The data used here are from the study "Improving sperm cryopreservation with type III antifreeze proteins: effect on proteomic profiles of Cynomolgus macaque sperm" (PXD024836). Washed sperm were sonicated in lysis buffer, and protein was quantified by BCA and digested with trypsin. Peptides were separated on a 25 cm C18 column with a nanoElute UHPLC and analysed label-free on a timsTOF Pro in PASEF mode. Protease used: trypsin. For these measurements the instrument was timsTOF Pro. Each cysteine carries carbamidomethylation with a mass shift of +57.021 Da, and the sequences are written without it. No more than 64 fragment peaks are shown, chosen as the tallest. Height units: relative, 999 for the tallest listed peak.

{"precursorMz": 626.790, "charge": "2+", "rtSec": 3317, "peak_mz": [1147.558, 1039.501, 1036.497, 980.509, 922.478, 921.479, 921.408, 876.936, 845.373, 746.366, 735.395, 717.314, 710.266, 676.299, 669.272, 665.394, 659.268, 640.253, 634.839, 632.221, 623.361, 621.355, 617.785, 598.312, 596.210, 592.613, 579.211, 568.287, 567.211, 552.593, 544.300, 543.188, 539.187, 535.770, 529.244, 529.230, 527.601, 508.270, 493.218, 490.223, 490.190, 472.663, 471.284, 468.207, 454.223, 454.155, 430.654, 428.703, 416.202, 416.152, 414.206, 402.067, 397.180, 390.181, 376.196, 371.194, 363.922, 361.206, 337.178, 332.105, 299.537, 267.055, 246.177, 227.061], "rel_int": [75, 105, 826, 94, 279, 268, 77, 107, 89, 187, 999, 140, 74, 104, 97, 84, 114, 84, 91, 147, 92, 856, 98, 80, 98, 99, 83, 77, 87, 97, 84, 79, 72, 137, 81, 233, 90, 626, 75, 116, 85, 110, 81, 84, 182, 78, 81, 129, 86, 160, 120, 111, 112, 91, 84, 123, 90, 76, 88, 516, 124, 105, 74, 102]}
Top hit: SEDWNIFDVK
Assignment confidence: very high, 99%
Matched intensity: 53% | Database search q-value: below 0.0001 | Measured neutral mass: 1251.565 Da | Residues the ladder does not order: S1-E2, V9-K10
Annotated peaks:
- 246.177: y2+
- 361.206: y3+
- 508.270: y4+
- 621.355: y5+
- 735.395: y6+
- 921.479: y7+
- 1036.497: y8+
- 332.105: b3+
- 632.221: b5+
- 617.785: precursor-H2O++
- 414.206: internal WNI
- 416.152: internal DWN
- 490.223: internal NIFD
- 529.230: internal DWNI
- 922.478: y7+ isotope